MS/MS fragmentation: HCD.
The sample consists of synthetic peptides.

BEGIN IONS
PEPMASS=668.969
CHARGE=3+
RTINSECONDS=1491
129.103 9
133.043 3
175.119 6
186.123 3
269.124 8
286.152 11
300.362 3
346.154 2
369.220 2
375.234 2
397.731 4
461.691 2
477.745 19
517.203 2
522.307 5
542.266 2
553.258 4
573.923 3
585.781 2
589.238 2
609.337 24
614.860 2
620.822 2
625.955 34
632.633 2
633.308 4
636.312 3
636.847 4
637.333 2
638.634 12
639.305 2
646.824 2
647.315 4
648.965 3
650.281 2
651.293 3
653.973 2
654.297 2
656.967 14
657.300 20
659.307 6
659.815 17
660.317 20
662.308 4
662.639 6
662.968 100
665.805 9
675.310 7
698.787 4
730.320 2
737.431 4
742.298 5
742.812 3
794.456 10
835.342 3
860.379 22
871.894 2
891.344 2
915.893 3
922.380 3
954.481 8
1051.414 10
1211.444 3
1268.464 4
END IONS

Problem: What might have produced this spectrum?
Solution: ERPYEC[+57.0215]SEC[+57.0215]GKSFSLR
Confidence: 0.99
Alternative assignments: none

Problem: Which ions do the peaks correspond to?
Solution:
m/z 175.119: y1
m/z 375.234: y3
m/z 522.307: y4
m/z 609.337: y5
m/z 737.431: y6
m/z 369.220: y6(2+)
m/z 794.456: y7
m/z 397.731: y7(2+)
m/z 954.481: y8
m/z 477.745: y8(2+)
m/z 542.266: y9(2+)
m/z 585.781: y10(2+)
m/z 665.805: y11(2+)
m/z 730.320: y12(2+)
m/z 860.379: y14(2+)
m/z 573.923: y14(3+)
m/z 625.955: y15(3+)
m/z 286.152: b2
m/z 675.310: b5
m/z 835.342: b6
m/z 922.380: b7
m/z 461.691: b7(2+)
m/z 1051.414: b8
m/z 1211.444: b9
m/z 1268.464: b10
m/z 698.787: b11(2+)
m/z 742.298: b12(2+)
m/z 915.893: b15(2+)
m/z 269.124: b2-NH3
m/z 657.300: b5-H2O
m/z 517.203: b8-H2O(2+)
m/z 647.315: a5
m/z 662.968: parent-H2O(3+)
m/z 186.123: int. GK
m/z 346.154: int. C[+57.0215]GK
m/z 133.043: imm C(cam)